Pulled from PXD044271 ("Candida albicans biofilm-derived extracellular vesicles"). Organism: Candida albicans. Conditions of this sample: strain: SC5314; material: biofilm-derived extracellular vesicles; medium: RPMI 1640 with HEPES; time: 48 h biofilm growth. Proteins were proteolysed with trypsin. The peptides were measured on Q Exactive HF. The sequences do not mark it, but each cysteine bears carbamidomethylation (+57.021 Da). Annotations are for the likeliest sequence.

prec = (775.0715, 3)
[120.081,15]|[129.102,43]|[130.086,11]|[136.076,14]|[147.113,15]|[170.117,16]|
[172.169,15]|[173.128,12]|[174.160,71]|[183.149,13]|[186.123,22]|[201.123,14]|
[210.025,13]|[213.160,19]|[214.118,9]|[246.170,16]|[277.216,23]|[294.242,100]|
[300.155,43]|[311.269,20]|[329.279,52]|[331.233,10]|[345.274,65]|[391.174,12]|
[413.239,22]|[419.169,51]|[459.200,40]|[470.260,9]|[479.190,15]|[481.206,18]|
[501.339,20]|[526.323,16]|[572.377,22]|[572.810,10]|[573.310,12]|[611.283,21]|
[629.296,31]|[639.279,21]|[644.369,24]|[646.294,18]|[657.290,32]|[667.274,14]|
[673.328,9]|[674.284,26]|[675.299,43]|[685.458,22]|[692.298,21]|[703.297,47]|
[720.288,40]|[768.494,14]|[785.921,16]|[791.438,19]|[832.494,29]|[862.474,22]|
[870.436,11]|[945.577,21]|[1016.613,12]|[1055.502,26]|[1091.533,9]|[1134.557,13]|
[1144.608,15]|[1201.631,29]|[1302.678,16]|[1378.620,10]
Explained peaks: 147.113 (y1), 331.233 (y3), 501.339 (y5), 572.377 (y6), 685.458 (y7), 832.494 (y8), 945.577 (y9), 1016.613 (y10), 201.123 (b2), 1378.620 (b15), 129.102 (y1-H2O), 130.086 (y1-NH3), 768.494 (y8-CH4SO), 173.128 (a2)
Rank 1: VTN[+0.9840]SIGTATTGSSEAIM[+15.9949]LAGLALK (0.75)